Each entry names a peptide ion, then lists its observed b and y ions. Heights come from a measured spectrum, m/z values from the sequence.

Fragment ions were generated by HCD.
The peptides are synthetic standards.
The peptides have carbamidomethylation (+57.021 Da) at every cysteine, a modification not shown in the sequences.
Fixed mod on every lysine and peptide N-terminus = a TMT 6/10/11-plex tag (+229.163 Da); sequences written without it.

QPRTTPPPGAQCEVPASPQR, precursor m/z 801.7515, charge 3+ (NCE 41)
> 175.119 / 23.00 y1
> 244.135 / 2.00 y4^2
> 303.178 / 2.00 y2
> 306.195 / 8.00 b3^2
> 328.180 / 5.00 y6^2
> 358.229 / 37.99 b1
> 400.230 / 18.01 y3
> 407.243 / 10.00 b5^2
> 455.769 / 10.00 b6^2
> 487.262 / 14.00 y4
> 504.295 / 34.01 b7^2
> 552.822 / 8.00 b8^2
> 558.299 / 9.00 y5
> 581.333 / 25.00 b9^2
> 611.383 / 2.00 b3
> 616.851 / 17.00 b10^2
> 655.352 / 100.00 y6
> 680.880 / 24.00 b11^2
> 747.362 / 16.00 y14^2
> 754.421 / 32.01 y7
> 760.896 / 11.00 b12^2
> 795.888 / 3.00 y15^2
> 813.478 / 9.00 b5
> 825.417 / 22.00 b13^2
> 874.951 / 5.00 b14^2
> 883.463 / 12.00 y8
> 1023.513 / 5.00 y19^2
> 1043.494 / 17.00 y9
> 1161.658 / 4.00 b9
> 1171.552 / 5.00 y10
> 1232.695 / 4.00 b10
> 1299.611 / 6.00 y12
> 1360.753 / 3.00 b11
> 1396.664 / 12.00 y13
> 1493.717 / 4.00 y14
> 1590.769 / 2.00 y15

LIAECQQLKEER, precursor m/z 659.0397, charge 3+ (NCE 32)
> 175.119 / 73.00 y1
> 304.162 / 99.02 y2
> 343.254 / 58.98 b1
> 395.735 / 5.00 y4^2
> 433.204 / 9.00 y3
> 452.277 / 8.00 y5^2
> 456.338 / 38.99 b2
> 516.306 / 8.00 y6^2
> 527.375 / 33.01 b3
> 580.335 / 8.00 y7^2
> 656.418 / 70.02 b4
> 660.351 / 62.01 y8^2
> 724.872 / 15.00 y9^2
> 760.390 / 58.01 y10^2
> 771.958 / 36.01 b9^2
> 790.462 / 9.00 y4
> 816.449 / 25.00 b5
> 816.932 / 96.00 y11^2
> 836.479 / 100.00 b10^2
> 901.000 / 77.98 b11^2
> 903.546 / 9.00 y5
> 944.507 / 12.00 b6
> 1031.605 / 5.00 y6
> 1072.566 / 9.00 b7
> 1159.663 / 2.00 y7
> 1185.650 / 4.00 b8
> 1319.694 / 3.00 y8
> 1448.736 / 4.00 y9
> 1519.774 / 3.00 y10

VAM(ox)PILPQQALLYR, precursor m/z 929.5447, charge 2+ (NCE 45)
> 175.119 / 46.00 y1
> 329.239 / 100.00 b1
> 338.182 / 10.00 y2
> 400.276 / 77.00 b2
> 451.266 / 5.00 y3
> 547.311 / 11.00 b3
> 564.350 / 3.00 y4
> 635.388 / 5.00 y5
> 757.448 / 3.00 b5
> 763.446 / 2.00 y6
> 870.532 / 2.00 b6
> 988.557 / 9.00 y8
> 1101.641 / 2.00 y9
> 1311.778 / 4.00 y11

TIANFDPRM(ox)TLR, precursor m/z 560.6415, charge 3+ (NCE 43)
> 175.119 / 96.88 y1
> 288.203 / 56.25 y2
> 331.218 / 100.00 b1
> 389.251 / 21.88 y3
> 395.224 / 18.75 y6^2
> 444.302 / 62.50 b2
> 515.339 / 50.00 b3
> 536.286 / 3.12 y4
> 629.382 / 46.88 b4
> 776.450 / 9.38 b5
> 891.477 / 43.75 b6

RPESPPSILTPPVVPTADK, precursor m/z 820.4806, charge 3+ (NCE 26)
> 376.276 / 8.00 y1
> 380.724 / 14.00 y5^2
> 386.271 / 1.00 b1
> 430.258 / 3.00 y6^2
> 490.772 / 2.00 b7^2
> 491.303 / 3.00 y2
> 528.319 / 2.00 y8^2
> 547.314 / 8.00 b8^2
> 562.340 / 3.00 y3
> 576.845 / 100.00 y9^2
> 603.856 / 18.99 b9^2
> 612.367 / 1.00 b3
> 627.369 / 3.00 y10^2
> 654.380 / 50.98 b10^2
> 663.387 / 3.00 y4
> 699.399 / 1.00 b4
> 702.906 / 4.00 b11^2
> 751.432 / 1.00 b12^2
> 760.440 / 49.00 y5
> 800.967 / 11.00 b13^2
> 850.501 / 17.00 b14^2
> 859.509 / 7.00 y6
> 958.577 / 2.00 y7
> 1055.630 / 10.00 y8
> 1093.620 / 2.00 b8
> 1152.683 / 21.00 y9
> 1206.704 / 4.00 b9
> 1253.730 / 2.00 y10
> 1307.752 / 23.00 b10
> 1699.994 / 1.00 b14

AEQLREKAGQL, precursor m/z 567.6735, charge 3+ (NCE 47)
> 132.102 / 11.00 y1
> 260.160 / 3.00 y2
> 301.207 / 47.00 b1
> 317.182 / 2.00 y3
> 414.250 / 13.00 b5^2
> 430.250 / 100.00 b2
> 478.772 / 6.00 b6^2
> 515.814 / 4.00 y7^2
> 558.308 / 89.99 b3
> 636.385 / 9.00 y9^2
> 671.393 / 27.00 b4
> 700.907 / 5.00 y10^2
> 721.430 / 3.00 b9^2
> 745.477 / 7.00 y5
> 785.459 / 6.00 b10^2
> 874.520 / 9.00 y6
> 956.536 / 16.00 b6
> 1030.621 / 2.00 y7

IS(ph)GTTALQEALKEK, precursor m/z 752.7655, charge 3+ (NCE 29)
> 343.254 / 39.99 b1
> 376.276 / 42.99 y1
> 431.792 / 12.00 y3^2
> 488.334 / 16.00 y4^2
> 505.318 / 28.00 y2
> 510.253 / 31.01 b2
> 523.852 / 60.99 y5^2
> 588.374 / 15.00 y6^2
> 652.403 / 18.01 y7^2
> 668.322 / 5.00 b4
> 708.945 / 17.00 y8^2
> 744.464 / 32.01 y9^2
> 794.987 / 27.00 y10^2
> 840.407 / 6.00 b6
> 845.511 / 10.00 y11^2
> 862.576 / 13.00 y3
> 874.022 / 100.00 y12^2
> 876.489 / 16.00 b12^2
> 941.010 / 9.00 b13^2
> 953.491 / 6.00 b7
> 957.521 / 6.00 y13^2
> 975.660 / 8.00 y4
> 1046.697 / 8.00 y5
> 1175.740 / 4.00 y6

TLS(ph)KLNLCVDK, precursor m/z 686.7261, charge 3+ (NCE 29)
> 331.218 / 13.00 b1
> 376.276 / 100.00 y1
> 444.302 / 17.00 b2
> 491.303 / 26.00 y2
> 541.325 / 39.99 b5^2
> 590.371 / 18.01 y3
> 598.346 / 37.01 b6^2
> 654.888 / 52.00 b7^2
> 724.439 / 54.00 y8^2
> 734.904 / 16.00 b8^2
> 750.402 / 36.01 y4
> 784.438 / 10.00 b9^2
> 841.951 / 20.00 b10^2
> 863.486 / 30.00 y5
> 977.529 / 20.00 y6

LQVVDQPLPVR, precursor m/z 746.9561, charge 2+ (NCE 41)
> 175.119 / 52.98 y1
> 274.187 / 2.00 y2
> 343.254 / 54.00 b1
> 355.221 / 6.00 y6^2
> 371.240 / 30.00 y3
> 471.313 / 83.98 b2
> 484.324 / 6.00 y4
> 570.381 / 58.01 b3
> 581.377 / 26.00 y5
> 669.450 / 28.00 b4
> 709.436 / 100.00 y6
> 784.477 / 79.98 b5
> 824.462 / 8.00 y7
> 912.535 / 46.00 b6
> 923.531 / 11.00 y8
> 1009.588 / 5.00 b7
> 1022.599 / 12.00 y9
> 1122.672 / 5.00 b8
> 1150.658 / 12.00 y10

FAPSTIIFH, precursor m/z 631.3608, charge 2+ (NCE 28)
> 156.077 / 100.00 y1
> 303.145 / 79.98 y2
> 377.239 / 6.00 b1
> 416.229 / 16.00 y3
> 448.276 / 14.00 b2
> 632.361 / 6.00 b4
> 733.408 / 28.00 b5
> 814.446 / 3.00 y7
> 846.492 / 52.98 b6
> 885.483 / 2.00 y8
> 959.576 / 68.02 b7
> 1106.645 / 52.98 b8

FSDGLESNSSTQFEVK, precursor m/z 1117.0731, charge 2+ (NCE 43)
> 376.276 / 68.02 y1
> 377.239 / 37.99 b1
> 464.271 / 22.00 b2
> 475.344 / 39.99 y2
> 579.298 / 100.00 b3
> 604.387 / 18.01 y3
> 636.319 / 42.99 b4
> 749.403 / 26.00 b5
> 751.455 / 16.00 y4
> 878.446 / 33.01 b6
> 965.478 / 11.00 b7
> 980.561 / 5.00 y6
> 1067.593 / 3.00 y7
> 1079.521 / 11.00 b8
> 1154.625 / 3.00 y8
> 1166.553 / 6.00 b9
> 1253.585 / 3.00 b10

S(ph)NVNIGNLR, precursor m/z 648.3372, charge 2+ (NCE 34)
> 175.119 / 100.00 y1
> 288.203 / 20.00 y2
> 397.169 / 38.99 b1
> 402.246 / 8.00 y3
> 459.267 / 46.00 y4
> 511.211 / 8.00 b2
> 572.352 / 30.00 y5
> 610.280 / 28.00 b3
> 686.394 / 45.00 y6
> 724.323 / 36.01 b4
> 785.463 / 21.00 y7
> 837.407 / 17.00 b5
> 894.428 / 9.00 b6
> 899.506 / 52.98 y8
> 1008.471 / 15.00 b7
> 1121.555 / 5.00 b8